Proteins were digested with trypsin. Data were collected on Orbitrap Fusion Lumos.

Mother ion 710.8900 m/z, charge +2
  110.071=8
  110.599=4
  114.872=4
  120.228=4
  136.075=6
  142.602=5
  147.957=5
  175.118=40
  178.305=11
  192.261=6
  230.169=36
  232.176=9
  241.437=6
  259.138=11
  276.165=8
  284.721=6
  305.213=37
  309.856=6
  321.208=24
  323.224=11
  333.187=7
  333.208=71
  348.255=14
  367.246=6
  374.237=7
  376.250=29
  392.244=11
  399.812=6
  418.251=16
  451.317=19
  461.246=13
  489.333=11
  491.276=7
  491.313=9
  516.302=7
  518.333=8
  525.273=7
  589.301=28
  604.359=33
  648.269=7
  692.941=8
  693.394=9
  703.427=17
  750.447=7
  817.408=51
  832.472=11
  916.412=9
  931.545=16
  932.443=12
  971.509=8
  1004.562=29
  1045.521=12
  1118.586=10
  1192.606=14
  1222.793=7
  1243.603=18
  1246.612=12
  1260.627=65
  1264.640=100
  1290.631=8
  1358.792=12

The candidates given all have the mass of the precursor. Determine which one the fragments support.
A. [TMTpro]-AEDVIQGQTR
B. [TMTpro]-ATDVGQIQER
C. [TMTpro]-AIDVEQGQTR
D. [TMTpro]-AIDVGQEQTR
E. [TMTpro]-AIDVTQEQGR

[TMTpro]-AIDVEQGQTR (C). Ion matches (b and y): 7 for A, 3 for B, 12 for C, 9 for D and 8 for E.

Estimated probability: 0.99
Peaks accounted for: 175.118: y1+ | 259.138: y2-NH3+ | 276.165: y2+ | 305.213: tag ion | 348.255: a1+ | 376.250: b1+ | 461.246: y4+ | 489.333: b2+ | 589.301: y5+ | 604.359: b3+ | 703.427: b4+ | 817.408: y7+ | 832.472: b5+ | 932.443: y8+ | 1045.521: y9+